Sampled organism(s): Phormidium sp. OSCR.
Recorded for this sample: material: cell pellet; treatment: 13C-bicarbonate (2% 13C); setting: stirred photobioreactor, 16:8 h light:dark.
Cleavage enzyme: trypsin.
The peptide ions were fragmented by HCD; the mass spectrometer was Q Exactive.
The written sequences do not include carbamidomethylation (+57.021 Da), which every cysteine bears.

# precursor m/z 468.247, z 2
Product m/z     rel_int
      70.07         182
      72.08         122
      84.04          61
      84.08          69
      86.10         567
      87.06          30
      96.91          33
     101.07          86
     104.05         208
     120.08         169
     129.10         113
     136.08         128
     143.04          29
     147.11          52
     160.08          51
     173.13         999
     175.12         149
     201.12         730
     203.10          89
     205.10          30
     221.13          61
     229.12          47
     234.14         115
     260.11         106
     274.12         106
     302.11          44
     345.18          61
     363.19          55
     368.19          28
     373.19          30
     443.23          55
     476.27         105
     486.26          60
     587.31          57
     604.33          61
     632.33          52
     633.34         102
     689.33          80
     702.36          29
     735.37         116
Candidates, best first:
  SLMQLESK, 99%
Modifications: none
Elemental formula: C39H70N10O14S
Calculated mass: 934.4794 Da
Share of listed intensity explained: 69%
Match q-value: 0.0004
Residues whose order the peaks leave open: S1-L2
Ion assignments: Imm-E-18 at 84.04, Imm-K-17 at 84.08, Imm-L/I at 86.10, Imm-Q at 101.07, Imm-M at 104.05, y1-18 at 129.10, y1 at 147.11, a2 at 173.13, b2 at 201.12, y2 at 234.14, int MQ at 260.11, y3-18 at 345.18, y3 at 363.19, y6^2 at 368.19, int LMQ at 373.19, y4 at 476.27, y5-17 at 587.31, y5 at 604.33, y6 at 735.37